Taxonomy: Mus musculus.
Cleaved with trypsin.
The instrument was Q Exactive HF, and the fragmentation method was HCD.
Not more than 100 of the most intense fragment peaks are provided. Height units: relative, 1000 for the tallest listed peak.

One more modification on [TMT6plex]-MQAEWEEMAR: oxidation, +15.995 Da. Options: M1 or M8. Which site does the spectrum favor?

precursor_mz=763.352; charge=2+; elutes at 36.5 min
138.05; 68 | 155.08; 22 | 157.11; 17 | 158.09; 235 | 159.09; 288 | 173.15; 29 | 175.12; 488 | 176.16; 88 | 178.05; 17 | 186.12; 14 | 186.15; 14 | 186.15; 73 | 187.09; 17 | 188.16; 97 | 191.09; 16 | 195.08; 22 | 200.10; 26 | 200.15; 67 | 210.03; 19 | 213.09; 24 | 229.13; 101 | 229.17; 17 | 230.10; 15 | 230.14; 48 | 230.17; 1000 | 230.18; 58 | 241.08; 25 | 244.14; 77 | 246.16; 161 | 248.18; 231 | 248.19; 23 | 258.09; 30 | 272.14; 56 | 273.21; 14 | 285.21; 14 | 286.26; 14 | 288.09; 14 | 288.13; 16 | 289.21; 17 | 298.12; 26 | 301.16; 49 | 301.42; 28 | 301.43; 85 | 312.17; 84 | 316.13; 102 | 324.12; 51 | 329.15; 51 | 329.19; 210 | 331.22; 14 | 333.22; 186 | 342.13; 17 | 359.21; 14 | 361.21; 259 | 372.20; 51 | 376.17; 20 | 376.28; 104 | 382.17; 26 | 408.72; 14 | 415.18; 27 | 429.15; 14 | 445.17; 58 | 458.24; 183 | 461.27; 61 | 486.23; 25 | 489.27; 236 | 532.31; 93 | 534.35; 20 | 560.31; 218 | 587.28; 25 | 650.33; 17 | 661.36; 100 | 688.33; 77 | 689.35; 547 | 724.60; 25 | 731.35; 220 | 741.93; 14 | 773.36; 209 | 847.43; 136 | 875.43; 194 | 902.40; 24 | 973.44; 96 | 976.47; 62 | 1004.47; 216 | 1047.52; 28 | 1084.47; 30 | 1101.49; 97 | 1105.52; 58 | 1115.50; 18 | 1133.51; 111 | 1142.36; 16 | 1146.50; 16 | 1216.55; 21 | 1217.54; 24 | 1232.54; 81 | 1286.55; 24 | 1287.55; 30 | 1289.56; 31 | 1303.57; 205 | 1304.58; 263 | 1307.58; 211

M8 carries the modification: [TMT6plex]-MQAEWEEM[Oxidation]AR. b1 at 361.21, b2 at 489.27 and b4 at 689.35 can be matched with the modification on M8, but not with it on M1.

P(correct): 0.99
Assigned peaks: 230.17 intact tag; 689.35 b4; 175.12 y1; 159.09 imm(W); 361.21 b1; 489.27 b2; 158.09 y1-17; 731.35 precursor-64(2+); 560.31 b3; 1004.47 b6; 329.19 y3-64; 773.36 y6-64; 875.43 b5; 333.22 a1; 458.24 y4-64; 246.16 y2; 847.43 a5; 1133.51 b7; 229.13 y2-17; 661.36 a4; 1101.49 y9-64; 973.44 y8-64; 532.31 a3; 976.47 a6; 461.27 a2; 1105.52 a7; 445.17 int EWE; 329.15 int QAE; 587.28 y5-64; 902.40 y7-64; 1216.55 b8-64; 376.17 y3-17; 1115.50 b7-18; 157.11 y1-18